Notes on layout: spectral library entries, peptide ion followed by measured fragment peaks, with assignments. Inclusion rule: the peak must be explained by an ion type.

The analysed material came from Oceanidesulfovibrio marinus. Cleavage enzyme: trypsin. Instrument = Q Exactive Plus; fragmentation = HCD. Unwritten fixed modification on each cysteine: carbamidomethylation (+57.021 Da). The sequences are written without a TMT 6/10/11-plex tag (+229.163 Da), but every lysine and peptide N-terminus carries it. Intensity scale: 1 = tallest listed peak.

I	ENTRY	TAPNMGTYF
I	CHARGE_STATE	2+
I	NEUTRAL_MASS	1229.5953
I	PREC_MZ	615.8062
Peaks
104.053; 0.179 "imm M"
120.081; 0.175 "imm F"
136.076; 1.000 "imm Y"
166.086; 0.089 "y_1"
230.170; 0.688 "tag ion"
329.149; 0.163 "y_2"
331.217; 0.045 "b_1"
402.254; 0.198 "b_2"
471.312; 0.052 "a_3"
613.350; 0.346 "b_4"
716.395; 0.045 "a_5"
744.391; 0.093 "b_5"
801.412; 0.121 "b_6"
874.462; 0.055 "a_7"
884.449; 0.164 "b_7-H2O"
902.459; 0.131 "b_7"
Probability: 99%

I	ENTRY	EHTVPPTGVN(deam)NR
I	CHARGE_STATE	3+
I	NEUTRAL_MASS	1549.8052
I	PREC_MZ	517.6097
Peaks
110.071; 0.048 "imm H"
112.087; 0.011 "imm R-NH3"
158.092; 0.031 "y_1-NH3"
167.117; 0.015 "internal-PP-CO"
171.113; 0.050 "internal-PT-CO"
175.119; 0.088 "y_1"
195.112; 0.040 "internal-PP"
197.129; 0.017 "internal-VP"
199.107; 0.046 "internal-PT"
230.170; 0.069 "tag ion"
248.639; 0.091 "b_2++"
272.136; 0.057 "y_2-NH3"
289.161; 0.854 "y_2"
290.157; 0.292 "b_3-H2O++"
296.161; 0.022 "internal-PPT"
299.163; 0.222 "b_3++"
331.217; 0.021 "a_1"
339.691; 0.050 "b_4-H2O++"
348.697; 0.027 "b_4++"
355.197; 0.013 "internal-PTGV"
359.212; 0.109 "b_1"
370.688; 0.025 "y_7-H2O++"
379.692; 0.346 "y_7++"
386.178; 0.017 "y_3-H2O"
397.223; 0.011 "b_5++"
404.189; 0.090 "y_3"
419.213; 0.069 "y_8-H2O++"
428.219; 1.000 "y_8++"
452.250; 0.031 "internal-PPTGV"
468.276; 0.026 "a_2"
470.222; 0.031 "internal-PTGVN(deam)"
496.273; 0.288 "b_2"
560.278; 0.110 "y_5"
567.276; 0.142 "internal-PPTGVN(deam)"
569.323; 0.051 "a_3"
579.308; 0.209 "b_3-H2O"
597.319; 0.374 "b_3"
661.326; 0.144 "y_6"
668.391; 0.093 "a_4"
678.376; 0.167 "b_4-H2O"
696.387; 0.344 "b_4"
740.368; 0.034 "y_7-H2O"
741.357; 0.013 "y_7-NH3"
758.378; 0.282 "y_7"
837.420; 0.017 "y_8-H2O"
838.407; 0.012 "y_8-NH3"
855.431; 0.151 "y_8"
Probability: 99%